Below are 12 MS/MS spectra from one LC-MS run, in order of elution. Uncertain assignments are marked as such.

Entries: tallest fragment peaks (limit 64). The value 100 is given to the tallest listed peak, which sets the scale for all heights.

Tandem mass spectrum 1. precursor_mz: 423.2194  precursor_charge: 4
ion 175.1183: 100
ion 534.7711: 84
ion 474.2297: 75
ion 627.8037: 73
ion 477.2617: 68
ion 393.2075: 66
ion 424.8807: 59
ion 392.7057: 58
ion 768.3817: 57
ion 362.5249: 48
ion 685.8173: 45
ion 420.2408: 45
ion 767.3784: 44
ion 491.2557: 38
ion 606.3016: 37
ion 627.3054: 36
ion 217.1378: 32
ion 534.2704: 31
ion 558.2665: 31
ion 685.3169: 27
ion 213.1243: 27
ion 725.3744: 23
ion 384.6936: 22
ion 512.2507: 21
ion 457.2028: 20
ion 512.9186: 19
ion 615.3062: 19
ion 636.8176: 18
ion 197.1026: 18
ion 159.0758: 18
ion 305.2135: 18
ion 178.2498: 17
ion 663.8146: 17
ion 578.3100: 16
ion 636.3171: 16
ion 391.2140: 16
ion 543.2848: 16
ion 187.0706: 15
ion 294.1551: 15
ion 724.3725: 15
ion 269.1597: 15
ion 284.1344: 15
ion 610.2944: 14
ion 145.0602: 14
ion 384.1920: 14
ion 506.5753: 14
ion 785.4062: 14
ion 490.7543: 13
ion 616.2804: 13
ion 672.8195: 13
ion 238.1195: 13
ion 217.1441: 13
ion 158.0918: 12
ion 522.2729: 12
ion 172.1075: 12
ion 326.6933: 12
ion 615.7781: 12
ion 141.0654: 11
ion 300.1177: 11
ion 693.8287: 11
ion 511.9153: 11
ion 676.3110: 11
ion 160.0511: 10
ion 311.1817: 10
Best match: (+304.21)-DGESGRPGRP(+15.99)GER (moderate, 70%)
Fragment annotation: 175.12 (y1); 474.23 (y4); 477.26 (b2); 392.71 (y7^2+); 420.24 (b1); 767.38 (y7-NH3); 606.30 (b3); 627.31 (y12-NH3^2+); 534.27 (y10-NH3^2+); 457.20 (y4-NH3); 305.21 (intact tag); 578.31 (a3); 610.29 (int(PGRP(+15.99)GE)); 384.19 (y7-NH3^2+); 490.75 (y9-NH3^2+); 158.09 (y1-NH3); 300.12 (int(P(+15.99)GE)); 311.18 (int(GRP))

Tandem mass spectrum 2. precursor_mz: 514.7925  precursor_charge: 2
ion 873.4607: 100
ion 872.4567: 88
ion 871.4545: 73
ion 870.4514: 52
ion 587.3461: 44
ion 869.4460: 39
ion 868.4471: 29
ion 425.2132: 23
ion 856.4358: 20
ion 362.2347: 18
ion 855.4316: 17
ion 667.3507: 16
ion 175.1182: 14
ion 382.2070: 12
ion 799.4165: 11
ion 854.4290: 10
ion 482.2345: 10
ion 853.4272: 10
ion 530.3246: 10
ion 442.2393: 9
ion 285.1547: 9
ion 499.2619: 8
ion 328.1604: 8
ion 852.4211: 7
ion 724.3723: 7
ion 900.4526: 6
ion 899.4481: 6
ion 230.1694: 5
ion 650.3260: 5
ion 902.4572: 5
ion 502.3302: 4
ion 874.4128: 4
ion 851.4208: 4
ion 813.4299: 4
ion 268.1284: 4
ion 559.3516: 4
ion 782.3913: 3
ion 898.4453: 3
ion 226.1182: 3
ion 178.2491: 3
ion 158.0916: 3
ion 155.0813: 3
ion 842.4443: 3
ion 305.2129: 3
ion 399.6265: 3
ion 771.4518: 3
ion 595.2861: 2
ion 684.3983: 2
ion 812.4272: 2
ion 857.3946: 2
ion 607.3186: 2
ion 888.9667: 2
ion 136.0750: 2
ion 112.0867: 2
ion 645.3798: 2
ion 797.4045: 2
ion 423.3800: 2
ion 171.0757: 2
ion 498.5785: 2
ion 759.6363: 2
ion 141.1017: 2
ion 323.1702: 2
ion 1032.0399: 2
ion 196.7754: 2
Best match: (+304.21)-GPAGPP(+15.99)GR (moderate, 75%)
Fragment annotation: 587.35 (b4); 425.21 (y4-NH3); 362.23 (b1); 667.35 (y7); 175.12 (y1); 482.23 (y5-NH3); 530.32 (b3); 442.24 (y4); 499.26 (y5); 328.16 (y3-NH3); 650.33 (y7-NH3); 502.33 (a3); 268.13 (int(GPP(+15.99))); 559.35 (a4); 226.12 (int(PAG)); 158.09 (y1-NH3); 305.21 (intact tag); 684.40 (b5); 112.09 (R-NH3 immonium); 323.17 (int(PAGP))

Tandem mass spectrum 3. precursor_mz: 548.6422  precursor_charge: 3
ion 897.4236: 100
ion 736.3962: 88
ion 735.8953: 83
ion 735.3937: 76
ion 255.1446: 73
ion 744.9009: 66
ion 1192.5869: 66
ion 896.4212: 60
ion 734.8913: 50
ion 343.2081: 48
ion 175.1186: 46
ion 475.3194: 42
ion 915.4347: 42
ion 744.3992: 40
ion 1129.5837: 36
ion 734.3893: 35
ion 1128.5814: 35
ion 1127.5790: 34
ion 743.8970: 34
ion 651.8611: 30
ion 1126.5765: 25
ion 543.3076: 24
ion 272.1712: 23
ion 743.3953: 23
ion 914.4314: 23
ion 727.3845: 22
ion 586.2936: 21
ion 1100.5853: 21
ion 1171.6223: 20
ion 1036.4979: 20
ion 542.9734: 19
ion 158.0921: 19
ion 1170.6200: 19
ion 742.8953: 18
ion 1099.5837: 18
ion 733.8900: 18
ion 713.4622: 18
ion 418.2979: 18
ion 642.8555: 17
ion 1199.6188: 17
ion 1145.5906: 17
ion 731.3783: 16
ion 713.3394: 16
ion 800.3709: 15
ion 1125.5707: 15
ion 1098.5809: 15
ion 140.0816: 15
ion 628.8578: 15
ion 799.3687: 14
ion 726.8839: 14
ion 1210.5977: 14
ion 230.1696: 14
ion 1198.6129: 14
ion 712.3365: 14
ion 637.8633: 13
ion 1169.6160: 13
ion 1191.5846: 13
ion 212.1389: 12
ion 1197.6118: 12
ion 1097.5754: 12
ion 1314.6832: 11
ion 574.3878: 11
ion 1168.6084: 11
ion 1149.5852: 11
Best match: (+304.21)-LGVRP(+15.99)SQGGEAPR (moderate, 65%)
Fragment annotation: 255.14 (y2-NH3); 896.42 (y9-H2O); 343.21 (y3); 175.12 (y1); 475.32 (b2); 272.17 (y2); 914.43 (y9); 727.38 (b12-NH3^2+ M+1); 586.29 (y6); 158.09 (y1-NH3); 713.46 (b4-NH3); 418.30 (b1); 726.88 (b12-NH3^2+); 574.39 (b3)

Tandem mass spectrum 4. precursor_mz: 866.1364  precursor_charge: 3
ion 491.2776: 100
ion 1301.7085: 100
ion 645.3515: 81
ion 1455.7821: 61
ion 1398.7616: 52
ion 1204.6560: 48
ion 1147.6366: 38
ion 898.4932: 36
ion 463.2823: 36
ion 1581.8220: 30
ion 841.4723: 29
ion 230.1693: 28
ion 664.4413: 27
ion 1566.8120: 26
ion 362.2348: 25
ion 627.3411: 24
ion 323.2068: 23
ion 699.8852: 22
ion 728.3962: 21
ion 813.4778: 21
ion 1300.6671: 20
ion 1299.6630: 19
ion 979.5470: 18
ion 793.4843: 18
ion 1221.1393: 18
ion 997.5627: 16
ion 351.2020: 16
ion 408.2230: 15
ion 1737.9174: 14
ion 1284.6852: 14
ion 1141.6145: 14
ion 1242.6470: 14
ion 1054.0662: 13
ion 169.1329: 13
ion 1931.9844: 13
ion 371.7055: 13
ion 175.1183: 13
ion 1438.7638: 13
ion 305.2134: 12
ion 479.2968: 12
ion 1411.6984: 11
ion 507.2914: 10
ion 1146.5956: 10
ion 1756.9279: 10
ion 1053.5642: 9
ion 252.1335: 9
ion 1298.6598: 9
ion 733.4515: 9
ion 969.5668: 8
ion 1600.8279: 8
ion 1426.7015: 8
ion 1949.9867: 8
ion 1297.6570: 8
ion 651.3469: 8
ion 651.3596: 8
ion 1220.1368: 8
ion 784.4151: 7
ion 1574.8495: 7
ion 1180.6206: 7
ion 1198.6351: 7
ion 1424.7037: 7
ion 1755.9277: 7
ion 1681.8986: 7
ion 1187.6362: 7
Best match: unassigned

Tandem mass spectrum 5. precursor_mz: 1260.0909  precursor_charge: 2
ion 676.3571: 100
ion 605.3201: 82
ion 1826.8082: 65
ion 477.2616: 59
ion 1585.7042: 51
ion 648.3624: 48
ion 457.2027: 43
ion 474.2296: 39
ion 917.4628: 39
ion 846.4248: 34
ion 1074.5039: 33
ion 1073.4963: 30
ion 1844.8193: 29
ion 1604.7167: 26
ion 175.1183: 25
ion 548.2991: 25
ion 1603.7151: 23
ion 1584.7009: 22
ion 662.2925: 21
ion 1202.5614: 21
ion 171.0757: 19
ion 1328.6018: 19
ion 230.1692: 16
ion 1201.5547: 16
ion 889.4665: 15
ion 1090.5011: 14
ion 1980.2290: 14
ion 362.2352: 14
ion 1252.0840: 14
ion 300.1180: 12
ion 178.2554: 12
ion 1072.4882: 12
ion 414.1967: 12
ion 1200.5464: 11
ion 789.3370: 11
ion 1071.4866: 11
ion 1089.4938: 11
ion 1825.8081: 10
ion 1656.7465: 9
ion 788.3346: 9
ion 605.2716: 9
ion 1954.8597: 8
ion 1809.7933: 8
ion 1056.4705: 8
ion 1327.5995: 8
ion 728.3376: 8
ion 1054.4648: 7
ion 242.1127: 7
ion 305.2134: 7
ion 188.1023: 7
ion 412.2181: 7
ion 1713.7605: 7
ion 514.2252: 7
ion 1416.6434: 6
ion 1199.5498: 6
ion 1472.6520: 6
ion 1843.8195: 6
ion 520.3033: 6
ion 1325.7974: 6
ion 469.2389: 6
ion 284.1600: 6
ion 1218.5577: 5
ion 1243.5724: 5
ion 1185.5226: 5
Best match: not identified

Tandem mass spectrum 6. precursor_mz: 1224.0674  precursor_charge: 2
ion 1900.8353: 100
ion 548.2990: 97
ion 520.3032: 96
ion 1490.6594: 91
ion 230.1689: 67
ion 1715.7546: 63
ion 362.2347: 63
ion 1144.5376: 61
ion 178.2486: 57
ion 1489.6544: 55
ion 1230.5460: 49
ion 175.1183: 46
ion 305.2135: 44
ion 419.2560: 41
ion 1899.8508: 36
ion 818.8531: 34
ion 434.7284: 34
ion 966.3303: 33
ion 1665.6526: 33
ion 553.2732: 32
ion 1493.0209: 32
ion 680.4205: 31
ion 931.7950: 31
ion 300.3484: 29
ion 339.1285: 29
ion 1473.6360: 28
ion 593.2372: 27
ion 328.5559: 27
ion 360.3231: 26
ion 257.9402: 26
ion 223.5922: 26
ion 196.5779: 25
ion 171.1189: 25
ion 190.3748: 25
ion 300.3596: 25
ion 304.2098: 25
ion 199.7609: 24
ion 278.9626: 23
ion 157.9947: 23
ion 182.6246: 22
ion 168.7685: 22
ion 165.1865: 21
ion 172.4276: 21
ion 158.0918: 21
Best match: (+304.21)-GGEPSPEGTTGQSYNQYSQR (high, 90%)
Monoisotopic mass: 2446.1321 Da; Bond coverage: 8 of 19; Protein's organism: Homo sapiens; Residues the ladder does not order: P4-S5, P6-E7, G8-T10, G11-Q16, Y17-Q19
Fragment annotation: 548.30 (b3); 520.30 (a3); 1490.66 (y13 M+1); 1715.75 (y15); 362.23 (b1); 1489.65 (y13); 1230.55 (y10); 175.12 (y1); 305.21 (intact tag); 419.26 (b2); 1899.85 (y17); 553.27 (y4); 158.09 (y1-NH3)

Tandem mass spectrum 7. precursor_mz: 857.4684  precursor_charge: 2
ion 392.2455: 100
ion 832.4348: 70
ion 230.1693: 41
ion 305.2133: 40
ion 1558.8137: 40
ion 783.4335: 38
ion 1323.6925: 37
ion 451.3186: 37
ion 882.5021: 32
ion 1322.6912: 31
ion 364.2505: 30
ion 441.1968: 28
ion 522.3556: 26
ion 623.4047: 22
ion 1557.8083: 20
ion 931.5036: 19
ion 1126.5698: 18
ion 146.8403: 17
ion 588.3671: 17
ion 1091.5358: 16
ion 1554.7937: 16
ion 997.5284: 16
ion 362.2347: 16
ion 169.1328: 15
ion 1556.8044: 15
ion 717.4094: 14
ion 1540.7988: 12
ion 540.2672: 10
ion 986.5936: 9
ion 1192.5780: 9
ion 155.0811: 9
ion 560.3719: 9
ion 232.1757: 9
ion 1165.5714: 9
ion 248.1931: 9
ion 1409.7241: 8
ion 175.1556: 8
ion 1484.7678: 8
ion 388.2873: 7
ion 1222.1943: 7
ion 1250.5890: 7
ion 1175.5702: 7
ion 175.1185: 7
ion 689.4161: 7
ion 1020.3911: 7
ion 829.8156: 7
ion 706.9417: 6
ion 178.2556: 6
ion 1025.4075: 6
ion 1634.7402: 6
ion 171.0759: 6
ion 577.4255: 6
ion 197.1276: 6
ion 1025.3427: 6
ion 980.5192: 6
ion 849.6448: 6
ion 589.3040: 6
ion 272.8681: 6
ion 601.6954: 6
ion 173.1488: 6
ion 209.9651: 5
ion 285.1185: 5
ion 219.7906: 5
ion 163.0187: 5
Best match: (+304.21)-SPVEDVC(+57.02)TAK(+304.21) (very high, 99%)
Monoisotopic mass: 1712.9264 Da; Bond coverage: 8 of 9; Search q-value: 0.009; Protein's organism: Bos taurus; Residues the ladder does not order: P2-V3
Fragment annotation: 392.25 (b1); 832.43 (b5); 305.21 (intact tag); 783.43 (y4); 1323.69 (y9 M+1); 451.32 (y1); 882.50 (y5); 1322.69 (y9); 364.25 (a1); 441.20 (int(PVED)); 522.36 (y2); 623.40 (y3); 931.50 (b6); 1126.57 (y7); 588.37 (b3); 1091.54 (b7); 997.53 (y6); 169.13 (int(PV-CO)); 717.41 (b4); 540.27 (int(PVEDV)); 1192.58 (b8); 560.37 (a3); 689.42 (a4); 197.13 (int(PV))

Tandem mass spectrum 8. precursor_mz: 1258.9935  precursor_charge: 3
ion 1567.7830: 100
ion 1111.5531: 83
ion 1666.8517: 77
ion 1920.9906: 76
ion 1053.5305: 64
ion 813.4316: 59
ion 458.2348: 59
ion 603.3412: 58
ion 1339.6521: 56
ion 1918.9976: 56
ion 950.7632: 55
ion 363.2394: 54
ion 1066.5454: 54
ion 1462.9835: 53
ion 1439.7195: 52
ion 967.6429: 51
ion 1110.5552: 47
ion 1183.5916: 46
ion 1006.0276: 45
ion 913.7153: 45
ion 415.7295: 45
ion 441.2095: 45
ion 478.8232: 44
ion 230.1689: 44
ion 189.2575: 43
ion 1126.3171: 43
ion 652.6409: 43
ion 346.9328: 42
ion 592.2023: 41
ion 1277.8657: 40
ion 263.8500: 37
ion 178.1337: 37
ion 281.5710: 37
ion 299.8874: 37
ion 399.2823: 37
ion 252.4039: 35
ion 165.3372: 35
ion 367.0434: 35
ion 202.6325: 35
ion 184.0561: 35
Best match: (+304.21)-GPSGPPGPDGNK(+304.21)GEPGVVGAVGTAGPSGPSGLPGER with an M+1 precursor (low, 60%)
Fragment annotation: 1111.55 (y12 M+1); 1053.53 (y11); 458.23 (y4); 603.34 (b4); 1339.65 (y15); 1919.00 (y22); 1066.55 (b9); 1110.56 (y12); 441.21 (y4-NH3)

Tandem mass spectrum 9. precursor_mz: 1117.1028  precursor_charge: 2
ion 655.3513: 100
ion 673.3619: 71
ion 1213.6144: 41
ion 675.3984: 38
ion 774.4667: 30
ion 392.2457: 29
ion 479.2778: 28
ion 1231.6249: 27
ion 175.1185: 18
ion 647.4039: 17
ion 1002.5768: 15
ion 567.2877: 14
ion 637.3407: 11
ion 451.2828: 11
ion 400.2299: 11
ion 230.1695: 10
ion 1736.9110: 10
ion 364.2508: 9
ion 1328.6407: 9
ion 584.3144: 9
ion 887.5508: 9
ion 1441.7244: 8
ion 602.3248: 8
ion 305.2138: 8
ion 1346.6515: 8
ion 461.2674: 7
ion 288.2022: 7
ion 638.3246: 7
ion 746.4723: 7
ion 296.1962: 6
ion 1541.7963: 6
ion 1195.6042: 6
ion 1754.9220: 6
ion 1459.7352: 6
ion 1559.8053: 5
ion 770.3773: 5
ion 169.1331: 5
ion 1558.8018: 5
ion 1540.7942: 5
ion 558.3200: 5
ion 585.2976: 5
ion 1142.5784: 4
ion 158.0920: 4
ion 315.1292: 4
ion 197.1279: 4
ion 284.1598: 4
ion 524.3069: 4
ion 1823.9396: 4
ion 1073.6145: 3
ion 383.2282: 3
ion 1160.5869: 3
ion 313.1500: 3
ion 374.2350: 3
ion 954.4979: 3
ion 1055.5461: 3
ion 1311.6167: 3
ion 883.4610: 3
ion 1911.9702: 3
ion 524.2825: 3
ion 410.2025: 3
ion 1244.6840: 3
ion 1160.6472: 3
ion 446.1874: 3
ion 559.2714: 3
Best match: (+304.21)-SSPVVIDASTAIDAP(+15.99)SNLR (moderate, 70%)
Fragment annotation: 655.35 (y6-H2O); 673.36 (y6); 1213.61 (y12-H2O); 675.40 (b4); 774.47 (b5); 392.25 (b1); 479.28 (b2); 1231.62 (y12); 175.12 (y1); 647.40 (a4); 1002.58 (b7); 451.28 (a2); 1736.91 (y17-H2O); 364.25 (a1); 1328.64 (y13-H2O); 584.31 (y5-H2O); 887.55 (b6); 1441.72 (y14-H2O); 602.32 (y5); 305.21 (intact tag); 1346.65 (y13); 461.27 (b2-H2O); 288.20 (y2); 746.47 (a5); 296.20 (int(PVV)); 1541.80 (y15-H2O M+1); 1754.92 (y17); 1459.74 (y14); 1559.81 (y15 M+1); 770.38 (y7-H2O); 169.13 (int(PV-CO)); 1558.80 (y15); 1540.79 (y15-H2O); 558.32 (b3-H2O); 585.30 (y5-NH3); 1142.58 (y11-H2O); 158.09 (y1-NH3); 315.13 (int(P(+15.99)SN)); 197.13 (int(PV)); 284.16 (int(SPV)); 524.31 (int(PVVID)); 1823.94 (y18-H2O); 1073.61 (b8); 383.23 (int(SPVV)); 1160.59 (y11); 954.50 (y9-H2O); 1055.55 (y10-H2O); 883.46 (y8-H2O); 1160.65 (b9)

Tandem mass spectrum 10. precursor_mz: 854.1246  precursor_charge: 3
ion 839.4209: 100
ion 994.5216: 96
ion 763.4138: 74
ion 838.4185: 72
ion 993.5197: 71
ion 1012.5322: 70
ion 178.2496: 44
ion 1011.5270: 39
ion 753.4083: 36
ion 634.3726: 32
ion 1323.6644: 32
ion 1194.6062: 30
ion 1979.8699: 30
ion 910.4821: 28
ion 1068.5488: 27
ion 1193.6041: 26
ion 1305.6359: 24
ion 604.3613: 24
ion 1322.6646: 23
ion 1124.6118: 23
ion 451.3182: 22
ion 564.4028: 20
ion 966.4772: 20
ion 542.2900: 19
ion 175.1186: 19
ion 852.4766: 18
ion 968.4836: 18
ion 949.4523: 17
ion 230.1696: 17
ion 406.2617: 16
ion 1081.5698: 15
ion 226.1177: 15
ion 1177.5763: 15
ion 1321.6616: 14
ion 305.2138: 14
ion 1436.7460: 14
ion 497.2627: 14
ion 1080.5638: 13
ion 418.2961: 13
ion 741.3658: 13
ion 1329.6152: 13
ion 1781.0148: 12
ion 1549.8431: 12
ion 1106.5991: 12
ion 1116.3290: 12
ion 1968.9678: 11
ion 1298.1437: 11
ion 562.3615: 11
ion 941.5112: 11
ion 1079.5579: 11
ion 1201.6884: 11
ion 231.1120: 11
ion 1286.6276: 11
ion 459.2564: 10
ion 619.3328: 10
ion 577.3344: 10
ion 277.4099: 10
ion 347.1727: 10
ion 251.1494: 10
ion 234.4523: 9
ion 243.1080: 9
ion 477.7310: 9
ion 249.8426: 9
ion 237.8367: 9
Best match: (+304.21)-TLDEFTIIQNLQPQYQFR with an M+2 precursor (very high, 99%)
Monoisotopic mass: 2557.3501 Da; Bond coverage: 13 of 17; Protein's organism: Homo sapiens; Residues the ladder does not order: L2-D3, Q14-F17
Fragment annotation: 839.42 (y6 M+1); 994.52 (b6-H2O M+1); 763.41 (b4); 838.42 (y6); 993.52 (b6-H2O); 1012.53 (b6 M+1); 1011.53 (b6); 634.37 (b3); 1323.66 (y10 M+2); 1194.61 (y9 M+1); 910.48 (b5); 1068.55 (y17-NH3^2+); 1193.60 (y9); 1322.66 (y10 M+1); 1124.61 (b7); 966.48 (y7); 175.12 (y1); 949.45 (y7-NH3); 406.26 (b1); 1081.57 (y8 M+2); 1321.66 (y10); 305.21 (intact tag); 1080.56 (y8 M+1); 741.37 (y5); 1106.60 (b7-H2O); 1079.56 (y8)

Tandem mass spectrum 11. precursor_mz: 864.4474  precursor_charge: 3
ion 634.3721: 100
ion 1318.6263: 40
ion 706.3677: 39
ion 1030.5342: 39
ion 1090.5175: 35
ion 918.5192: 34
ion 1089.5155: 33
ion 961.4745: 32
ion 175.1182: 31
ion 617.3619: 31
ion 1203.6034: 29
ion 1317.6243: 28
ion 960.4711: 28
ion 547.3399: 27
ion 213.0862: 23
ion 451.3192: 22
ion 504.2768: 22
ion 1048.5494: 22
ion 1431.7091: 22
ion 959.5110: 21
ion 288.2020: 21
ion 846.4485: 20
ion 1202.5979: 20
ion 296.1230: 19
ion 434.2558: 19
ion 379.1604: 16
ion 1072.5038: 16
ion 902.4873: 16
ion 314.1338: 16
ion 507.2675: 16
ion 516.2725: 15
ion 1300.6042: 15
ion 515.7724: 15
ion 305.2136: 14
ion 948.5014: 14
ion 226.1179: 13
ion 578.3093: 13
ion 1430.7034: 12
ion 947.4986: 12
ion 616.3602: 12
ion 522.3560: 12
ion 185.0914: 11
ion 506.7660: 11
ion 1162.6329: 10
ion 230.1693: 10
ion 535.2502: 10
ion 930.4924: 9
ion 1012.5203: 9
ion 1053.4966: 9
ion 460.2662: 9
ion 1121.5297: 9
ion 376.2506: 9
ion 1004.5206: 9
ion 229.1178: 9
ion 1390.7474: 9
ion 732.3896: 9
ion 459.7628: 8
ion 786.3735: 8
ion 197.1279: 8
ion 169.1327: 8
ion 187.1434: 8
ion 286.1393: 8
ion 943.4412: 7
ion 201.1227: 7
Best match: (+304.21)-EISPDTTLLDLQ(+0.98)NNDISELR (high, 95%)
Monoisotopic mass: 2590.3298 Da; Bond coverage: 16 of 19; Protein's organism: Homo sapiens; Residues the ladder does not order: P4-D5, S17-E18
Fragment annotation: 634.37 (b3); 1318.63 (y11 M+1); 1030.53 (b7-H2O); 1090.52 (y9 M+1); 1089.52 (y9); 961.47 (y8 M+1); 175.12 (y1); 617.36 (y5); 1203.60 (y10 M+1); 1317.62 (y11); 960.47 (y8); 547.34 (b2); 213.09 (int(PD)); 504.28 (y4); 1048.55 (b7); 288.20 (y2); 846.45 (b5); 1202.60 (y10); 296.12 (int(PDT-H2O)); 434.26 (b1); 314.13 (int(PDT)); 1300.60 (y11-NH3); 305.21 (intact tag); 948.50 (b6 M+1); 1430.70 (y12); 947.50 (b6); 616.36 (b3-H2O); 185.09 (int(SP)); 229.12 (int(LD)); 732.39 (y6); 943.44 (y8-NH3); 201.12 (int(IS))

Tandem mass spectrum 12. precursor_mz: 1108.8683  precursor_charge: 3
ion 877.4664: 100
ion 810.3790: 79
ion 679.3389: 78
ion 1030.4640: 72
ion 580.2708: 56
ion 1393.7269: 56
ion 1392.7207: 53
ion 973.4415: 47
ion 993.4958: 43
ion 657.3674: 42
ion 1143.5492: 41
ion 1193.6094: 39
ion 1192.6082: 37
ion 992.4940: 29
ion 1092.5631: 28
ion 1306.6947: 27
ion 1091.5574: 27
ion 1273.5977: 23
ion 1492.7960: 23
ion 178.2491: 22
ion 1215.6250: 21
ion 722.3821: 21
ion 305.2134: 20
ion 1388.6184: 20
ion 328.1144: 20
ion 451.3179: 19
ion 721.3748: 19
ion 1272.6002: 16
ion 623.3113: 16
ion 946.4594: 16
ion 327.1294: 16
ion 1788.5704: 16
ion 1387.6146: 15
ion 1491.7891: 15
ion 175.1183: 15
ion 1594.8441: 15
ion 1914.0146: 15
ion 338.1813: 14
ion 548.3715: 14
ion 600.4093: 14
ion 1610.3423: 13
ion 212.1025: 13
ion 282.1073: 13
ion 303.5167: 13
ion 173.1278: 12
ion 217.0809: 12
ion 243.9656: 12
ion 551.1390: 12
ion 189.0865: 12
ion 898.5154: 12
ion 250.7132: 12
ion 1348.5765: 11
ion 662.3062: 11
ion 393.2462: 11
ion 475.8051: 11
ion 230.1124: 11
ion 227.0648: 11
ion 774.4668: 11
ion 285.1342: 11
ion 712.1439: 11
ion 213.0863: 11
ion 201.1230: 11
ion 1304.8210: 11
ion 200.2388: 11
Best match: (+304.21)-C(+57.02)DVMYGIEDTQDTVSLTVDGVVFHYR with an M+1 precursor (very high, 99%)
Monoisotopic mass: 3322.5811 Da; Bond coverage: 17 of 25; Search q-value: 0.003; Protein's organism: Homo sapiens; Residues the ladder does not order: C1-D2, T10-T13, S15-L16, G20-V21, V22-H24
Fragment annotation: 877.47 (y7); 810.38 (b4); 679.34 (b3); 1030.46 (b6); 580.27 (b2); 1393.73 (y12 M+1); 1392.72 (y12); 973.44 (b5); 993.50 (y8 M+1); 1143.55 (b7); 1193.61 (y10 M+1); 1192.61 (y10); 992.49 (y8); 1092.56 (y9 M+1); 1091.56 (y9); 1273.60 (b8 M+1); 1492.80 (y13 M+1); 722.38 (y5 M+1); 305.21 (intact tag); 1388.62 (b9 M+1); 721.37 (y5); 1272.60 (b8); 1387.61 (b9); 1491.79 (y13); 175.12 (y1); 338.18 (y2); 212.10 (int(TQ-H2O)); 173.13 (int(TV-CO)); 217.08 (int(DT)); 189.09 (int(DT-CO)); 230.11 (int(TQ)); 285.13 (int(FH)); 201.12 (int(TV))

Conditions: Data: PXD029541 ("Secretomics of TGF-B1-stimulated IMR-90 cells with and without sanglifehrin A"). The sample comes from Homo sapiens. Sample details: strain: IMR-90; material: lung fibroblast culture supernatant (secretome); method: TMT multiplexed, Orbitrap Fusion Lumos; extract: tryptic peptides. The digestion used trypsin.